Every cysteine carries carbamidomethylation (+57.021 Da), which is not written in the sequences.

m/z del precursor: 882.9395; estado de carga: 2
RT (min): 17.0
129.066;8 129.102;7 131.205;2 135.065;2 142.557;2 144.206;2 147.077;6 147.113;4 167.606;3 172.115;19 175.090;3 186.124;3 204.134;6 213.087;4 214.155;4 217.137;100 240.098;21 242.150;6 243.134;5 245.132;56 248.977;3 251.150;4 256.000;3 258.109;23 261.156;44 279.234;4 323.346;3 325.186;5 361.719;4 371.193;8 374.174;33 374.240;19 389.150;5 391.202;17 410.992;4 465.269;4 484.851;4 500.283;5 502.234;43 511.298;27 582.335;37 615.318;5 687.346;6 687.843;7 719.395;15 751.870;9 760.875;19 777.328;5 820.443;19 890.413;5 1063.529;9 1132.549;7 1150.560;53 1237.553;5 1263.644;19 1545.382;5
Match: MIEQISNETHAHIGGK 0.99
Modified residues: none | Formula: C74H121N23O25S | Monoisotopic mass: 1763.8625 Da | Precursor mass error: +1.1 ppm | Share of listed intensity explained: 83% | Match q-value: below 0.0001 | From protein: Periplasmic solute binding protein (VSAL_I1972, B6EH75) | Precursor neutral mass: 1763.864 Da | Order not shown by the fragments: M1-I2, N7-E8
Peak annotations: y1-H2O+ = 129.102, y1+ = 147.113, y2-H2O+ = 186.124, y2+ = 204.134, int QI-CO = 214.155, a2+ = 217.137, int EQ-H2O = 240.098, int QI = 242.150, int IE = 243.134, b2+ = 245.132, int HI = 251.150, int EQ = 258.109, y3+ = 261.156, int IEQ = 371.193, b3+ = 374.174, y4+ = 374.240, b4+ = 502.234, y5+ = 511.298, y6+ = 582.335, b5+ = 615.318, y13-H2O++ = 687.346, y13-NH3++ = 687.843, y7+ = 719.395, y14-H2O++ = 751.870, y14++ = 760.875, y8+ = 820.443, y10+ = 1063.529, y11-H2O+ = 1132.549, y11+ = 1150.560, b11-NH3+ = 1237.553, y12+ = 1263.644

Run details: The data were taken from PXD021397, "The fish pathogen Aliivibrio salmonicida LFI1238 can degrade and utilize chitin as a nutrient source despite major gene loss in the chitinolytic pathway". The sample analysed here came from Aliivibrio salmonicida LFI1238. The sample: strain: LFI1238; medium: minimal medium with 1% beta-chitin as sole carbon source; time: mid-exponential phase. Proteolysis was carried out with trypsin. Fragment spectra were generated by HCD and measured on Q Exactive.